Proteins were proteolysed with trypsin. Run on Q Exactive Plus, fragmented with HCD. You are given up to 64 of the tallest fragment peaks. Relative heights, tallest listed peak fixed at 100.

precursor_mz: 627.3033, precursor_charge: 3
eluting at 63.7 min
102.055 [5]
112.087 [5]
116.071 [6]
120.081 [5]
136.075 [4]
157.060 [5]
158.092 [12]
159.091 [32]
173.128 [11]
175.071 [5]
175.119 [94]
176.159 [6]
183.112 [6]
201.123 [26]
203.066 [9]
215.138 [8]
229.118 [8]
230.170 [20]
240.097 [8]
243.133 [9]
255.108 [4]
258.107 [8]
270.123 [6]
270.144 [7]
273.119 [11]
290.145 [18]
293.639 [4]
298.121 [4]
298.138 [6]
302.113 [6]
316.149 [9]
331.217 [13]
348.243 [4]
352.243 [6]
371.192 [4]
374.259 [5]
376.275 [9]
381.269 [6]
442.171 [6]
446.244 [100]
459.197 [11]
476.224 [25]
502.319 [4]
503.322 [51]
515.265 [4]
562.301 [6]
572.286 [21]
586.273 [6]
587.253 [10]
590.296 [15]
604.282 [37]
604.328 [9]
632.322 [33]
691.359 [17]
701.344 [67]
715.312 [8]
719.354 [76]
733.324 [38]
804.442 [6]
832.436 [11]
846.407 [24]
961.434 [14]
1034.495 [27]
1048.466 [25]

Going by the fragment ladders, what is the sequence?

Precursor at m/z 627.3033 and 3+, hence neutral mass 1878.888 Da.

y series read C-terminus first; origin at water plus a proton (19.018):
y1 175.119: +156.101 = R
y2 290.145: +115.026 = D
y3 476.224: +186.079 = W
y4 604.282: +128.058 = Q
y5 733.324: +129.042 = E
y6 846.407: +113.083 = L/I
y7 961.434: +115.027 = D
y8 1048.466: +87.032 = S
From the last y ion up to MH+: 831.43 = an unresolved gap

b ions in order from the N-terminus, measured from a proton (1.007):
b1 331.217: +330.210 = T with the terminal +229.16
b2 446.244: +115.027 = D
b3 632.322: +186.078 = W
b4 719.354: +87.032 = S
b5 832.436: +113.082 = L/I
b7 1034.495: +202.059 = a gap that may be A + M, or D + S (this step gives no order)

The peptide assignment is [+229.1629]-TDWSLSDLEQWDR, for which the calculated mass is 1878.895 Da. These steps cannot tell L from I.

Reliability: confident
Explained peaks: 175.119 is y1 +R, 290.145 is y2 +D, 476.224 is y3 +W, 604.282 is y4 +Q, 733.324 is y5 +E, 846.407 is y6 +L, 961.434 is y7 +D, 1048.466 is y8 +S, 331.217 is b1 +[+229.1629]-T, 446.244 is b2 +D, 632.322 is b3 +W, 719.354 is b4 +S, 832.436 is b5 +L, 1034.495 is b7 +SD, 158.092 is y1-17, 273.119 is y2-17, 459.197 is y3-17, 586.273 is y4-18, 587.253 is y4-17, 293.639 is y4-18^2+, 715.312 is y5-18, 701.344 is b4-18, 604.328 is a3, 691.359 is a4, 804.442 is a5, 173.128 is internal SL-28, 175.071 is internal SD-28, 183.112 is internal SL-18, 201.123 is internal SL, 203.066 is internal SD, 215.138 is internal LE-28, 229.118 is internal DL, 240.097 is internal EQ-18, 243.133 is internal LE, 258.107 is internal EQ, 298.138 is internal LSD-18, 302.113 is internal DW, 316.149 is internal LSD, 371.192 is internal LEQ, 102.055 is imm E, 112.087 is imm R-17, 159.091 is imm W, 230.170 is whole tag